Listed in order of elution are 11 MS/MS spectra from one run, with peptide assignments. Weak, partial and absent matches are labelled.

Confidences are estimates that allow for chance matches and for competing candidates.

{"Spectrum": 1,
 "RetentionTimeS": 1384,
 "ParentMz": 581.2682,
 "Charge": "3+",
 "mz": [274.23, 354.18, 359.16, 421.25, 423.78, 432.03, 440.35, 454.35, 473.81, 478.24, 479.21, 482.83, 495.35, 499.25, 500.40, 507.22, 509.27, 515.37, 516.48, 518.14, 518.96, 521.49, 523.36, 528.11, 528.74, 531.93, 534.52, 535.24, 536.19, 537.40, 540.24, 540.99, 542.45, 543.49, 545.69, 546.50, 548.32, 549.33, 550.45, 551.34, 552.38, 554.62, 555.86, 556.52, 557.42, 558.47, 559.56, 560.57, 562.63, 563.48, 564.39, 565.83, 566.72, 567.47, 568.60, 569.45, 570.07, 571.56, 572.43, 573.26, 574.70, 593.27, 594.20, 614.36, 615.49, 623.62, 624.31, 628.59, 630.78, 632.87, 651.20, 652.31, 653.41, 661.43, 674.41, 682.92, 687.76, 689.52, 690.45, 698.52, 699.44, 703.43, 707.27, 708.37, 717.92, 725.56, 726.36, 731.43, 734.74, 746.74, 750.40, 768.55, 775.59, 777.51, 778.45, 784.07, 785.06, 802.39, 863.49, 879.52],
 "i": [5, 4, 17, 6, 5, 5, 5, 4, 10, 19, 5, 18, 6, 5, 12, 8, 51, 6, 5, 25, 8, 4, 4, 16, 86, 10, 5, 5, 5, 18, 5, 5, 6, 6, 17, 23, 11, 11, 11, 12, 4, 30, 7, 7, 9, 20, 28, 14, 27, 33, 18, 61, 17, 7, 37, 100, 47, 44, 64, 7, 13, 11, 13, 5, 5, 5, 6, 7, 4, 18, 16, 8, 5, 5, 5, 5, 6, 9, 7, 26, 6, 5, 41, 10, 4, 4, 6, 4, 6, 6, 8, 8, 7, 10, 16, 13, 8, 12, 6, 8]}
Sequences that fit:
  [+57.0215]-HTGPNSPDTANDGFVR (prob. 0.50)
  H[+57.0215]TGPNSPDTANDGFVR (prob. 0.15)
  HTGPNSPD[+57.0215]TANDGFVR (prob. 0.10)
The doubt is over which residue is modified.
Interpreted peaks, assuming the first:
mz,ion
274.23,y2
421.25,y3
478.24,y4
479.21,y4 13C
482.83,b9^2+
509.27,b10-18^2+
518.14,b10^2+
546.50,y10^2+
593.27,y5
632.87,b12^2+
651.20,b6
652.31,b6 13C
707.27,y6
708.37,y6 13C
778.45,y7
879.52,y8

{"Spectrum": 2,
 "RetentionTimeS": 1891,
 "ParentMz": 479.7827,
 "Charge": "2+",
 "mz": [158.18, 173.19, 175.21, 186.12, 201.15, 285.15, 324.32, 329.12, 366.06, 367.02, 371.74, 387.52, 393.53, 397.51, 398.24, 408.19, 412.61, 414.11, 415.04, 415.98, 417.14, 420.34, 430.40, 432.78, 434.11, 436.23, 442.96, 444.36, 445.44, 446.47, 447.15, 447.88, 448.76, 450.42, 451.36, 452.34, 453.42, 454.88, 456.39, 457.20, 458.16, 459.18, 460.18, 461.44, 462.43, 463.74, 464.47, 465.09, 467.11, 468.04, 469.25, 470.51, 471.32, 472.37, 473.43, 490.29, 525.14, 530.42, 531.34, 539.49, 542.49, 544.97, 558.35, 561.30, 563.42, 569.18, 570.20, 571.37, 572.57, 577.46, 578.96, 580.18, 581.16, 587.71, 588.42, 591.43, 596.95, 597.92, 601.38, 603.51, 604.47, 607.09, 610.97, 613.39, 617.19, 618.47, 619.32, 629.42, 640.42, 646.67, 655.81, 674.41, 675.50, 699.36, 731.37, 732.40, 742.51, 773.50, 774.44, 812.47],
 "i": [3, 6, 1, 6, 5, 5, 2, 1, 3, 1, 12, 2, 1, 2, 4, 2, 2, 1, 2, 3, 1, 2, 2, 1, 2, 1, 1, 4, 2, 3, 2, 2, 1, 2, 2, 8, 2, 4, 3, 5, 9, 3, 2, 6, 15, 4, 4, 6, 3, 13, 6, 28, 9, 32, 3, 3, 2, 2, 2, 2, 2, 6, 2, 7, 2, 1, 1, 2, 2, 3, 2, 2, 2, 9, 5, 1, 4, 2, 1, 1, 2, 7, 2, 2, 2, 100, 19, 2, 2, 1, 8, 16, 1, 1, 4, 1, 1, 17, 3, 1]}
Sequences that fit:
  [+57.0215]-GAVIATELK (prob. 0.70)
Interpreted peaks:
mz,ion
158.18,a2
186.12,b2
285.15,b3
398.24,b4
490.29,y4
561.30,y5
674.41,y6
675.50,y6 13C
773.50,y7
774.44,y7 13C

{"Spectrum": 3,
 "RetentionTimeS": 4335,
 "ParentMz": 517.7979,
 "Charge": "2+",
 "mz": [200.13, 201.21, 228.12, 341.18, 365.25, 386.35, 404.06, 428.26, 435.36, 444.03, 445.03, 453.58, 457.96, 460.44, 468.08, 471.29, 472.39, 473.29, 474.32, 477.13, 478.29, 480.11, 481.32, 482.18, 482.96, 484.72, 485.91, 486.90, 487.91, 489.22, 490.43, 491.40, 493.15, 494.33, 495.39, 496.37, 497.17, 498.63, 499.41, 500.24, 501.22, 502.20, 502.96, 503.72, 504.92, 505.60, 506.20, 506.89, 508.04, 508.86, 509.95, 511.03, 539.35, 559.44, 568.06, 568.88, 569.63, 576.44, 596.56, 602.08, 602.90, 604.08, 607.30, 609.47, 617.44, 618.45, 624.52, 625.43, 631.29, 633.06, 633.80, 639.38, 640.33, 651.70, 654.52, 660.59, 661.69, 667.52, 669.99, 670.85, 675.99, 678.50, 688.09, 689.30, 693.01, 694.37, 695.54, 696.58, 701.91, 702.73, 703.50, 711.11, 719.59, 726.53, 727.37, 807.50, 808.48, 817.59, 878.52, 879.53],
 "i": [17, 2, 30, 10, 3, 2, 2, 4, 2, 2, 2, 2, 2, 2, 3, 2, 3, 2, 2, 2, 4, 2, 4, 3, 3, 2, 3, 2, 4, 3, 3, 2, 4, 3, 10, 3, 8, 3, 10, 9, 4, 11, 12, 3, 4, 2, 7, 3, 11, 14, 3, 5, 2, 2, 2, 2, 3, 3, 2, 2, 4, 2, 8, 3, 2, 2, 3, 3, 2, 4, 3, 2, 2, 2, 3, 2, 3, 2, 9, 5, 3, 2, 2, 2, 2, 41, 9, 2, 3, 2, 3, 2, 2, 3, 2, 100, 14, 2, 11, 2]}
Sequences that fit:
  [+57.0215]-VAISELFAK (prob. 0.70)
Interpreted peaks:
mz,ion
200.13,a2 or y2-18
228.12,b2
341.18,b3
365.25,y3
428.26,b4
478.29,y4
508.86,precursor-18^2+
539.35,b5-18
607.30,y5
694.37,y6
695.54,y6 13C
807.50,y7
808.48,y7 13C
878.52,y8
879.53,y8 13C

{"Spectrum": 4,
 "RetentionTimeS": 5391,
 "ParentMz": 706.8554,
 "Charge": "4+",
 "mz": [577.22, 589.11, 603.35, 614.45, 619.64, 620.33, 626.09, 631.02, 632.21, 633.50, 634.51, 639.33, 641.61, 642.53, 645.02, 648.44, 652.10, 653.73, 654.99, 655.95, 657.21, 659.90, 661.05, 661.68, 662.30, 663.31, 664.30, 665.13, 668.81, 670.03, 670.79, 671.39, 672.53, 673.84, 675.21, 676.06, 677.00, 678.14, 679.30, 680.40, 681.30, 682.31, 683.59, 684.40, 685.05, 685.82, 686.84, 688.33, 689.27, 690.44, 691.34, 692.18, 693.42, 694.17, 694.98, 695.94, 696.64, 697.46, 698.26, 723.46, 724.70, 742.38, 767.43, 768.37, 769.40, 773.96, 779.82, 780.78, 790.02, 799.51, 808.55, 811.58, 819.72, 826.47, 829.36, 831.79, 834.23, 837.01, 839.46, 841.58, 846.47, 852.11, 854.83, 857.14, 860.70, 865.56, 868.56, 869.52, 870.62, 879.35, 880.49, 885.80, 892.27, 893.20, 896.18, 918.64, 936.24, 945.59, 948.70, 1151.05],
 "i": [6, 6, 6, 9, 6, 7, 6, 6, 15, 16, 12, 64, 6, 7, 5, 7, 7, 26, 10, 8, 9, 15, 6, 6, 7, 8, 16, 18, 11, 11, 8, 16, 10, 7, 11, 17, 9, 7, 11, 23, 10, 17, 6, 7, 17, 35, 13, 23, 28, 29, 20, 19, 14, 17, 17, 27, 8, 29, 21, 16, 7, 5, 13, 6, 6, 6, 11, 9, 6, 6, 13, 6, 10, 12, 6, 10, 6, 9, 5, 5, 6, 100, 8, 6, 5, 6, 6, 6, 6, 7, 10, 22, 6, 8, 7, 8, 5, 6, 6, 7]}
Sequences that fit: unidentified

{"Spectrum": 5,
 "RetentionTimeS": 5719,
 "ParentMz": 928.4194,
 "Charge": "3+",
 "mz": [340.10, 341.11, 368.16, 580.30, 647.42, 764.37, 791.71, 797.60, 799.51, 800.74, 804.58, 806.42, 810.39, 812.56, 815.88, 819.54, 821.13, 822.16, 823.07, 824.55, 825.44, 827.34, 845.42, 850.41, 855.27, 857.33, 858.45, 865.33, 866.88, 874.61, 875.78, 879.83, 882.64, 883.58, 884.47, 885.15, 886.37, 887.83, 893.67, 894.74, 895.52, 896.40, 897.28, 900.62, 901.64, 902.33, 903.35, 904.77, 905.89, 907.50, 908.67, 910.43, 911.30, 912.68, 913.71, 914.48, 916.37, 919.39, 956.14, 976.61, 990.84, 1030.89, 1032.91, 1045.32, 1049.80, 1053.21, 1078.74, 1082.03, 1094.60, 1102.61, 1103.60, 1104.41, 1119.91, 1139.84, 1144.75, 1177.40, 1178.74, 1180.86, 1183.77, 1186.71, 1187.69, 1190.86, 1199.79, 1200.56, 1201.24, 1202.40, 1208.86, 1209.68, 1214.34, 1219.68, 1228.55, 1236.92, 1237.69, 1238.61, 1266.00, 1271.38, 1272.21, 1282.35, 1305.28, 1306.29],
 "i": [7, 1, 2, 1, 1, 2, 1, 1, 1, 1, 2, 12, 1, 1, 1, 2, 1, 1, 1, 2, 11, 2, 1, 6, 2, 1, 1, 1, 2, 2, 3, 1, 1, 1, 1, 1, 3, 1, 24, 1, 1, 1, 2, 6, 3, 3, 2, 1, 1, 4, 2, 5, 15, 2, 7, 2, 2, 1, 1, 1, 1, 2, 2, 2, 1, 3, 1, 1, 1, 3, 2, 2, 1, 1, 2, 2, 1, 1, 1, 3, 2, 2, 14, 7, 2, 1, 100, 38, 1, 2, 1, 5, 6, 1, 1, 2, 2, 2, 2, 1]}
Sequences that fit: unassigned

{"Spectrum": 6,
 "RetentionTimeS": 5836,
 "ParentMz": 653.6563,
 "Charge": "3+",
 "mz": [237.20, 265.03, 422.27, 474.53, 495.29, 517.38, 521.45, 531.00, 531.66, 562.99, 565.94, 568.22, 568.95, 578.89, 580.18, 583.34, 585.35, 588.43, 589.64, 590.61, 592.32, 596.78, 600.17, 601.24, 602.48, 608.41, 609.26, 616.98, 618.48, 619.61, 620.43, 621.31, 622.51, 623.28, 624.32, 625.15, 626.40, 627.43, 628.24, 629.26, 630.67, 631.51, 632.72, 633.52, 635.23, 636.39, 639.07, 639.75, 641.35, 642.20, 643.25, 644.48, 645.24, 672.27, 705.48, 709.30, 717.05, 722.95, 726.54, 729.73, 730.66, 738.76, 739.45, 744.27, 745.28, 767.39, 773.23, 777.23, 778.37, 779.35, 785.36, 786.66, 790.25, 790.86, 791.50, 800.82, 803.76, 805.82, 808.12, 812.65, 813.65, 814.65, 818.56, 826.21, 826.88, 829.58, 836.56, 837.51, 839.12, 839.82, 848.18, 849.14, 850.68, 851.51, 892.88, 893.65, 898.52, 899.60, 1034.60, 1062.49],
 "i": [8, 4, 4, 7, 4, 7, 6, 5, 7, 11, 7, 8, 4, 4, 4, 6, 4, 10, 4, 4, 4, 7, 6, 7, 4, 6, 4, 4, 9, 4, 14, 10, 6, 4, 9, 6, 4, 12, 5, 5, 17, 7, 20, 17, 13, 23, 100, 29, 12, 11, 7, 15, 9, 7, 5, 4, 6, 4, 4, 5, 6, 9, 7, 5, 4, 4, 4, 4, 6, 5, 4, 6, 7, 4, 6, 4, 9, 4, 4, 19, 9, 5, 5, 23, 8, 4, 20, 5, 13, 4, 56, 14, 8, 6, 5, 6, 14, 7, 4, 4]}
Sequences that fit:
  TYAFSENPLPTVEIAIR plus a calcium ion in place of two protons (+37.947 Da), site not determined (prob. 0.30)
Interpreted peaks:
mz,ion
630.67,y11^2+
639.07,y5
738.76,y13^2+
812.65,y14^2+
836.56,b15^2+
848.18,y15^2+

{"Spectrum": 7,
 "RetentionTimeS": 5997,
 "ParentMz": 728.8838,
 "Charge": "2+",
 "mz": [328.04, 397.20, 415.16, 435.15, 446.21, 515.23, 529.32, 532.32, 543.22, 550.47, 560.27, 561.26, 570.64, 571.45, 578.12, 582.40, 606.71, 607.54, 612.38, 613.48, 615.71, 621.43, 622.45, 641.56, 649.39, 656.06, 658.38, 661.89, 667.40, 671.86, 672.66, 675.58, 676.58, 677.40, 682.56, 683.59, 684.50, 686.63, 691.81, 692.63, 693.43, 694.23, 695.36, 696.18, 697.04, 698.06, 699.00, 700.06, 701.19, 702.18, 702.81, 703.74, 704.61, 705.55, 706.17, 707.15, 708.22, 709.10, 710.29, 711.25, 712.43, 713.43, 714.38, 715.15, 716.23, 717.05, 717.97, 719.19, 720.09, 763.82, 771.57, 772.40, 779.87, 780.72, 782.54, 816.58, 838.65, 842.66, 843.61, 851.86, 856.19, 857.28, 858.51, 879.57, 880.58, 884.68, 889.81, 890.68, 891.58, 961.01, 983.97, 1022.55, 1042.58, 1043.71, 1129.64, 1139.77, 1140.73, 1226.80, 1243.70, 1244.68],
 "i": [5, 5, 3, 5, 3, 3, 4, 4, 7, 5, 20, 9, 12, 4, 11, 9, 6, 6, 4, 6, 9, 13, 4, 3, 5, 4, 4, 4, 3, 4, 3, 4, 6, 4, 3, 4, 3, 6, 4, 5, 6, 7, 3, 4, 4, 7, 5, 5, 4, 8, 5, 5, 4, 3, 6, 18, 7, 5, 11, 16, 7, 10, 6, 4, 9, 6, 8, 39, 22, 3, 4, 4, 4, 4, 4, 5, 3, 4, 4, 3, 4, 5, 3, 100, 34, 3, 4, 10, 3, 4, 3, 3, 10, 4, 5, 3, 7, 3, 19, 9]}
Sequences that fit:
  [+57.0215]-GVNSYPSLFIFR (prob. 0.70)
Interpreted peaks:
mz,ion
397.20,b4-18
415.16,b4
560.27,b5-18
578.12,b5
582.40,y4
658.38,b6-17
782.54,y6
879.57,y7
880.58,y7 13C
1022.55,b9
1042.58,y8
1043.71,y8 13C
1129.64,y9
1243.70,y10
1244.68,y10 13C

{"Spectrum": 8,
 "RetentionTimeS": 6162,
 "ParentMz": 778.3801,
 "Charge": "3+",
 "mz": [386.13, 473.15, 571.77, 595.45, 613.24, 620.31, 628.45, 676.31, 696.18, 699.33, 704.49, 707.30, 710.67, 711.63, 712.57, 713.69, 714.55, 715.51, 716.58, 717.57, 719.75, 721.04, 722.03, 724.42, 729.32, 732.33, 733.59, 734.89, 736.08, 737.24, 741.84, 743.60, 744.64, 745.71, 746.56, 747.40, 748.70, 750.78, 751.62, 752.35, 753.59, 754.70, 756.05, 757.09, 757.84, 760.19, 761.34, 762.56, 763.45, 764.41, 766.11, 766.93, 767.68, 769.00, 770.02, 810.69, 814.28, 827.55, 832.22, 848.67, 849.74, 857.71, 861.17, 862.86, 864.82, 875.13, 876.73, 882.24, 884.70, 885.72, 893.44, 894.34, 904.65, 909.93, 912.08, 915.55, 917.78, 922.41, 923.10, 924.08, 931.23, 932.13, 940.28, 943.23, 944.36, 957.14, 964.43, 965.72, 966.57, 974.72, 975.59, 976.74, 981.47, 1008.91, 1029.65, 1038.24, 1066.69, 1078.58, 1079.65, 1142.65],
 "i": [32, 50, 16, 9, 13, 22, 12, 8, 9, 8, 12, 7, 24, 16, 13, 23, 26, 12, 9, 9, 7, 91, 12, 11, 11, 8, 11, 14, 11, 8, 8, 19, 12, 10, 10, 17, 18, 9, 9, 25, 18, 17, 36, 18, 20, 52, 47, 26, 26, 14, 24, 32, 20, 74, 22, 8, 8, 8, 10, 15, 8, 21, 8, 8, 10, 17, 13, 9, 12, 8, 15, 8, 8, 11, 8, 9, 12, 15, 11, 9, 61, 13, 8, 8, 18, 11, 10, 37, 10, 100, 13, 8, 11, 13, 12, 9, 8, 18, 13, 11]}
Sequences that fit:
  [+57.0215]-HLYTLDGGDIINALC[+57.0215]FSPNR (prob. 0.60)
  H[+57.0215]LYTLDGGDIINALC[+57.0215]FSPNR (prob. 0.05)
  HLYTLDGGD[+57.0215]IINALC[+57.0215]FSPNR (prob. 0.05)
The doubt is over which residue is modified.
Interpreted peaks, assuming the first:
mz,ion
386.13,y3
473.15,y4
571.77,b10^2+
620.31,y5
628.45,b11^2+
710.67,y12^2+
721.04,b13^2+
893.44,y7
894.34,y7 13C
931.23,b16^2+
964.43,y8
974.72,b17^2+
1078.58,y9
1079.65,y9 13C
1142.65,b10

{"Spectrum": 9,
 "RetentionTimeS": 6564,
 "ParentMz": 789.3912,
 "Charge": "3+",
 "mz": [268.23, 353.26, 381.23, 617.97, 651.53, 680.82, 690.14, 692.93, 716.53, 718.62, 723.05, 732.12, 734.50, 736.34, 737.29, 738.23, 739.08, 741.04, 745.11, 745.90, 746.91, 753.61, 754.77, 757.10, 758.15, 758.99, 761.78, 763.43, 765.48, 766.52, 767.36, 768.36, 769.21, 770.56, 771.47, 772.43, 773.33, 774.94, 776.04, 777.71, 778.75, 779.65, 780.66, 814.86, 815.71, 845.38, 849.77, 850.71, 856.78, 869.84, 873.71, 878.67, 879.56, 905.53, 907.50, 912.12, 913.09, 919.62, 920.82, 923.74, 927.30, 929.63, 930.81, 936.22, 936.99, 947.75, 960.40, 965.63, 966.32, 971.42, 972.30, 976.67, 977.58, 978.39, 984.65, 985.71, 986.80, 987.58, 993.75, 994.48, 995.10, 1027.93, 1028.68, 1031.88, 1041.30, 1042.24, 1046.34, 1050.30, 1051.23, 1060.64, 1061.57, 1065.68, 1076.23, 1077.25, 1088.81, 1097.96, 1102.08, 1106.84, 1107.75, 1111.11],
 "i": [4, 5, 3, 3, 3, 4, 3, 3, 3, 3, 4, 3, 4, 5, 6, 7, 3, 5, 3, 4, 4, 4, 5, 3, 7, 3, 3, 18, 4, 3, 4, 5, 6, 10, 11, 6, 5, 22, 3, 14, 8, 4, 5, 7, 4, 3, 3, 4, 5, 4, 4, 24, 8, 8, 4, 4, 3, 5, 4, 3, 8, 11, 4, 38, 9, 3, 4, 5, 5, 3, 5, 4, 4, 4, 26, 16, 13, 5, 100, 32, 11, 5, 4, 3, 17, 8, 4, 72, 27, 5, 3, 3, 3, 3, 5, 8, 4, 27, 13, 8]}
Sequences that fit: no reliable match

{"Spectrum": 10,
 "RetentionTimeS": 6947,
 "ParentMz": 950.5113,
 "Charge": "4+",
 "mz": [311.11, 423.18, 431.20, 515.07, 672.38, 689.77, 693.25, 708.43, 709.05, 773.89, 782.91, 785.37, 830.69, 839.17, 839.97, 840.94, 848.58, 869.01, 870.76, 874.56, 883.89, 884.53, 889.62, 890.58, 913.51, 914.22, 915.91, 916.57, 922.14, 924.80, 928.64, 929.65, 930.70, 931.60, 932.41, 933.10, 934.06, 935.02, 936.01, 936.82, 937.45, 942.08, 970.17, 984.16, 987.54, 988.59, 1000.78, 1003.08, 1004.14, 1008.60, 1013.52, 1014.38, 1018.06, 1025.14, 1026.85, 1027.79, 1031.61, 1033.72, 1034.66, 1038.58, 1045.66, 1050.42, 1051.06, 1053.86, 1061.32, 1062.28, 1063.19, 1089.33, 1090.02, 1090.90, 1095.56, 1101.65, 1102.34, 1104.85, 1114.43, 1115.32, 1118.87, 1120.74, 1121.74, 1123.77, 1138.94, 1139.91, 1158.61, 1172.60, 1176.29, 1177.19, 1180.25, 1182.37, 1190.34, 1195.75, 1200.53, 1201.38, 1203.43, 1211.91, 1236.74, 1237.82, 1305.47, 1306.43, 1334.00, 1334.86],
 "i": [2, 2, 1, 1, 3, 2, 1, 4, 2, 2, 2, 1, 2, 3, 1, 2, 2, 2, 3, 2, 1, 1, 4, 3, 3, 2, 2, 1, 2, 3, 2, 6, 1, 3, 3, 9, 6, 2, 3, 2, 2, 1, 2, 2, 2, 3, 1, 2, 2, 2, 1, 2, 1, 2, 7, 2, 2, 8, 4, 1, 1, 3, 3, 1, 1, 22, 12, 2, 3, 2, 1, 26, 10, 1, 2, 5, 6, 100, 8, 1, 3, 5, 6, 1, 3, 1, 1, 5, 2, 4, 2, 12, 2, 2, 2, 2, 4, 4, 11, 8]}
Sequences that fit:
  QAQIPLAAVIKPFADIPSNETPLYLVNH[+57.0215]GESGPVR (prob. 0.25)
  QAQIPLAAVIKPFADIPSNE[+57.0215]TPLYLVNHGESGPVR (prob. 0.20)
  QAQIPLAAVIKPFADIPSNETPLYLVNHGE[+57.0215]SGPVR (prob. 0.10)
  [+57.0215]-QAQIPLAAVIKPFADIPSNETPLYLVNHGESGPVR (prob. 0.05)
The doubt is over which residue is modified.
Interpreted peaks, assuming the first:
mz,ion
874.56,b9-18
1033.72,b28^3+
1062.28,y19^2+
1120.74,y31^3+
1334.00,y24^2+

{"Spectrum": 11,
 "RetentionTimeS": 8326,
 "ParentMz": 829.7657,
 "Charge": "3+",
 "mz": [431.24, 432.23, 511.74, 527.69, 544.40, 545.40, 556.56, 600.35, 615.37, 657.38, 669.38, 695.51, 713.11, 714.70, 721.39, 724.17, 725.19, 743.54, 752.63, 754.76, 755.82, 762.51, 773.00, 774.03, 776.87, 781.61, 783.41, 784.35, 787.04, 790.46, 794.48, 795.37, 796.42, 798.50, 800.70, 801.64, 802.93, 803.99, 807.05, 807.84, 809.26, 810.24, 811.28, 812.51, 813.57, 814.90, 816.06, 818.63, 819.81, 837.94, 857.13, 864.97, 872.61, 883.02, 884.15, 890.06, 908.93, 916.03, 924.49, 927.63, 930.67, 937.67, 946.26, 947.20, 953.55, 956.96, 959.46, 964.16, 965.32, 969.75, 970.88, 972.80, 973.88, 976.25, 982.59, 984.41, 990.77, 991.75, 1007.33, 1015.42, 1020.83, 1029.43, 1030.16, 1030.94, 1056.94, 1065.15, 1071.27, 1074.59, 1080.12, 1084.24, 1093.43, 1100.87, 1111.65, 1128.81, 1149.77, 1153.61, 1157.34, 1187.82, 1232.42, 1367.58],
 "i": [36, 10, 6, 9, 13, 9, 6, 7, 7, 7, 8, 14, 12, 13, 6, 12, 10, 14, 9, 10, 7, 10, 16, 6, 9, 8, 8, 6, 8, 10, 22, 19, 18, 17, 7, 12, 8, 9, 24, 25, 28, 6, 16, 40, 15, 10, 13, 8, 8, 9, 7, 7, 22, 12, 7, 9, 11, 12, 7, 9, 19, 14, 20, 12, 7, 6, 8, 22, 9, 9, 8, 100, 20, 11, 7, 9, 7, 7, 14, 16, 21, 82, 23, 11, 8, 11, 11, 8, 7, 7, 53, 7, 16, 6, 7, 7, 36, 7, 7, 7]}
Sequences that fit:
  [+57.0215]-KAEALAQISAAFEDLEQALQQR (prob. 0.55)
  KAE[+57.0215]ALAQISAAFEDLEQALQQR (prob. 0.10)
The doubt is over which residue is modified.
Interpreted peaks, assuming the first:
mz,ion
431.24,y3
432.23,y3 13C
544.40,y4
556.56,b11^2+
743.54,y6
872.61,y7
959.46,y17^2+
969.75,b9
972.80,b18^2+
1029.43,b19^2+
1093.43,b20^2+
1111.65,b11
1157.34,b21^2+

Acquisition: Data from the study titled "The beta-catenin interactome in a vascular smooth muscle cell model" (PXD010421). The biological source of the sample is Rattus norvegicus. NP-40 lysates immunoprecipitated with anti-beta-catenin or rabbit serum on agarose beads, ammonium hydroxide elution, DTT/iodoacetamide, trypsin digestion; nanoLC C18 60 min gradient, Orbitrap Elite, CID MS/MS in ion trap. Recorded for this sample: strain: A10 (ATCC CRL-1476); material: aortic vascular smooth muscle cells; medium: high glucose DMEM with 10% fetal bovine serum; treatment: rabbit serum control pull-down; extract: immunoprecipitate eluate. The protein sample was treated with trypsin for digestion. The mass spectrometer used was LTQ Orbitrap Elite, with CID as the fragmentation method. Expect fragment mass errors of up to 0.5 m/z.